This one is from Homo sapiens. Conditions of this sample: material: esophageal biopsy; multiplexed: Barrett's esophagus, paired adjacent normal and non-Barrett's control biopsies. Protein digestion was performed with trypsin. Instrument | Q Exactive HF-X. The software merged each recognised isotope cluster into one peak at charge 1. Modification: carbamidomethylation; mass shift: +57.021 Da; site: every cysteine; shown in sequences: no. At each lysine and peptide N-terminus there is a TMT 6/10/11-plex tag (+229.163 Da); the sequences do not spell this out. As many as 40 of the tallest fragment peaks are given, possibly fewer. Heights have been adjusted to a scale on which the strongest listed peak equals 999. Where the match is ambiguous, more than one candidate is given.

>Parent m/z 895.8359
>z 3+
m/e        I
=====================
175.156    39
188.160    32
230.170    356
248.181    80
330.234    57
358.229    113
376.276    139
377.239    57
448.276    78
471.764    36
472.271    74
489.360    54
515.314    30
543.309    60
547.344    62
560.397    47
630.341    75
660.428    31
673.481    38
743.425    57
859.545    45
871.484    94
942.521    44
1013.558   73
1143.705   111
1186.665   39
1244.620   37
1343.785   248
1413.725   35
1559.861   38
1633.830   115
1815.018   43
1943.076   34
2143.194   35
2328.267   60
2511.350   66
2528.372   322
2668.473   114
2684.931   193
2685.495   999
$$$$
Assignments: 376.276 is y1+ +K | 489.360 is y2+ +L | 560.397 is y3+ +A | 673.481 is y4+ +L | 859.545 is y6+ +GE | 1143.705 is y8+ +QR | 1343.785 is y10+ +AE | 1559.861 is y12+ +TD | 1815.018 is y15+ +AAI | 1943.076 is y16+ +Q | 2143.194 is y18+ +SL | 2328.267 is y20+ +NA | 358.229 is b1+ +Q | 472.271 is b2+ +N | 543.309 is b3+ +A | 630.341 is b4+ +S | 743.425 is b5+ +L | 871.484 is b6+ +Q | 942.521 is b7+ +A | 1013.558 is b8+ +A | 330.234 is a1+ | 515.314 is a3+ | 2685.495 is parent+ | 230.170 is intact tag
Candidates, best first: {"QNASLQAAITDAEQRGELALK": "99%"}
Mods: only the fixed ones
Chemical formula: C109[13C]8H199N31[15N]2O38
Calculated monoisotopic mass: 2684.4863 Da
Precursor mass error: -0.2 ppm
Share of listed intensity explained: 69%
Bonds covered: 16 of 20
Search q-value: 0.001
Organism: Homo sapiens
Order not fixed by the main ion series: T10-D11, A12-E13, Q14-R15, G16-E17